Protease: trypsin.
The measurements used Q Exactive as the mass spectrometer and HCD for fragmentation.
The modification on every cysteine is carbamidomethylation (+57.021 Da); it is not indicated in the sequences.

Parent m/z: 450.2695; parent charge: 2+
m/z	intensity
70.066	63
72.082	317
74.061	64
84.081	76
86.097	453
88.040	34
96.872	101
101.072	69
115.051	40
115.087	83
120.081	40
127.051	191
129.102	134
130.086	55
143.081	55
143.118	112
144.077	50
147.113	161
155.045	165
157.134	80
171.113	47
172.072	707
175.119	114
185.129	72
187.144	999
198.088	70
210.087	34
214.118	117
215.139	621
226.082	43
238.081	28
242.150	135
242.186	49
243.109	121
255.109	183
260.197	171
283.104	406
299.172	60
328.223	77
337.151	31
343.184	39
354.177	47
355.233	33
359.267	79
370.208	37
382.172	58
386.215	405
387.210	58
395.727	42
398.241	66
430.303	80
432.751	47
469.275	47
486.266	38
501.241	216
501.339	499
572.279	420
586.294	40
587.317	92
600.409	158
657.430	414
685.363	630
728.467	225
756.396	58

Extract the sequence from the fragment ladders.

Neutral precursor mass: 898.524 Da, from m/z 450.2695 at charge 2+.

y ladder, read from the C-terminal end, beginning with water plus a proton (19.018):
y1 147.113: +128.095 = K
y2 260.197: +113.084 = L/I
y3 359.267: +99.070 = V
y4 430.303: +71.036 = A
y5 501.339: +71.036 = A
y6 600.409: +99.070 = V
y7 657.430: +57.021 = G
y8 728.467: +71.037 = A
End of the y ladder to MH+: 171.06 = a gap that may be G + N (this step gives no order)

b-ion ladder, read starting at the N-terminus, from a single proton (1.007):
b2 172.072: +171.065 = a gap that may be G + N (this step gives no order)
b3 243.109: +71.037 = A

From these steps alone: (171.065 Da)AGVAAVLK. Any L could be I.

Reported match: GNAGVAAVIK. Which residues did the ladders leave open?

171.065: GN, 171.064 by calculation
The whole peptide comes to 898.524 Da, against 898.524 measured.

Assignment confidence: 99%
Interpreted peaks:
72.082 → Imm-V
84.081 → Imm-K-NH3
86.097 → Imm-L/I
115.087 → int. AA-CO
129.102 → y(1)-H2O
130.086 → y(1)-NH3
143.081 → int. AA
143.118 → int. VA-CO
144.077 → a(2)
147.113 → y(1)
155.045 → b(2)-NH3
171.113 → int. VA
172.072 → b(2)
226.082 → b(3)-NH3
242.150 → int. VAA
242.186 → y(2)-H2O
243.109 → b(3)
260.197 → y(2)
283.104 → b(4)-NH3
299.172 → int. AGVA
355.233 → int. AAVI
359.267 → y(3)
382.172 → b(5)-NH3
430.303 → y(4)
501.339 → y(5)
600.409 → y(6)
657.430 → y(7)
728.467 → y(8)
Likely also present: TLLADGPGR, 2+, precursor 450.25. Ions: y(1) 175.119, b(2) 215.139, b(3) 328.223, y(4) 386.215, y(5) 501.241, y(6) 572.279, y(7) 685.363